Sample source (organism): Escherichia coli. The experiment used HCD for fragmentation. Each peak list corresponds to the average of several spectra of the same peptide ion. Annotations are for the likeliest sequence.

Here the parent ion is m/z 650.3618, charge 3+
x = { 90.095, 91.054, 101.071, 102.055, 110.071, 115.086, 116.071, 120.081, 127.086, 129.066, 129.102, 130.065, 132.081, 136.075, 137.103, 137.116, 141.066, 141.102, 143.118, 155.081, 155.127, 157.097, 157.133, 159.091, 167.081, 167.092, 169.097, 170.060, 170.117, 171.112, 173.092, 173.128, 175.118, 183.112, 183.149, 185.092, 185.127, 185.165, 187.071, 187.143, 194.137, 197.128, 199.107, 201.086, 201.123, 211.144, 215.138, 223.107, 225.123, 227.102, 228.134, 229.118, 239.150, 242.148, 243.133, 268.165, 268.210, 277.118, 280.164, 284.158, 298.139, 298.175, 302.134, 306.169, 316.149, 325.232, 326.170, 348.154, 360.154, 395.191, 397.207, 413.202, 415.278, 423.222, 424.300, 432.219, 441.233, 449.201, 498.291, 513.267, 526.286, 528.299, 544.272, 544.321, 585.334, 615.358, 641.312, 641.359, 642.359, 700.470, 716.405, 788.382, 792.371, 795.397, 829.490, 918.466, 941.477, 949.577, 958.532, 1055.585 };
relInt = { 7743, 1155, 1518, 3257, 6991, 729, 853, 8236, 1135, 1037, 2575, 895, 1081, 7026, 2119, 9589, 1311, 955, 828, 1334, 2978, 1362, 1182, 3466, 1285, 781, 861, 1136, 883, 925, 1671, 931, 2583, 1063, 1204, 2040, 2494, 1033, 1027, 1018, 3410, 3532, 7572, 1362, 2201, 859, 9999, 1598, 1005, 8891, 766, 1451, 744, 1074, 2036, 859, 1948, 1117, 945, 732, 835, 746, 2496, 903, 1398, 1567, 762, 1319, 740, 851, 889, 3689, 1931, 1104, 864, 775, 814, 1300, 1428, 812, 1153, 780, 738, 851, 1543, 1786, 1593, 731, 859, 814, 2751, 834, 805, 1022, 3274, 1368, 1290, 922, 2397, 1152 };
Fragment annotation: {"E immonium": 102.055, "F immonium": 120.081, "y1-H2O+": 137.116, "y1+": 155.127, "b2-NH3+": 211.144, "y2+": 268.210, "y3+": 415.278, "y9++": 528.299, "y4+": 544.321, "y5+": 615.358, "y6+": 716.405, "y7+": 829.490, "y8+": 958.532, "y9+": 1055.585}
Possible identities:
1. KVEER(+10)ELPELTAEFIK(+8) - very high
Elemental formula: C75[13C]12H143N15[15N]6O28 | Intensity explained: 22% | Backbone bonds with an ion: 9 of 15 | Protein: Trigger factor (tig, P0A850) | Position in protein: 239-254 | Residues whose order the peaks leave open: K1-L7